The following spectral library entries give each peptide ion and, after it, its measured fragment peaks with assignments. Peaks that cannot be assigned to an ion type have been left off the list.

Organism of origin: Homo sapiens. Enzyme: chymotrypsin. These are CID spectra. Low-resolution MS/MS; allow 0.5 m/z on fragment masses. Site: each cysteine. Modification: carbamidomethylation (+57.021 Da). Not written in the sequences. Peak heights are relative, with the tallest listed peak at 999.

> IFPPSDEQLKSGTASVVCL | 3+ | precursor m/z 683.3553
261.20 73 b2+
274.15 66 y2-H2O+
292.15 386 y2+
391.24 152 y3+
577.31 65 y5+
736.59 86 b14++
780.11 65 b15++
820.71 188 b16-H2O++
829.29 332 b16++
870.23 258 b17-H2O++
879.28 999 b17++
894.72 382 y17++
950.23 105 b18-H2O++
959.28 439 b18++
1027.53 68 b9+
How sure: high

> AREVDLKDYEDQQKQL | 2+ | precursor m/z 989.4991
571.35 999 b5+
759.26 270 y6+
812.42 502 b7+
859.87 871 b14++
888.59 216 y7+
909.42 315 b8-H2O+
927.49 724 b8+
980.91 504 p-H2O++
1051.55 502 y8+
1090.55 278 b9+
1166.48 451 y9+
1219.61 255 b10+
1334.66 662 b11+
How sure: very high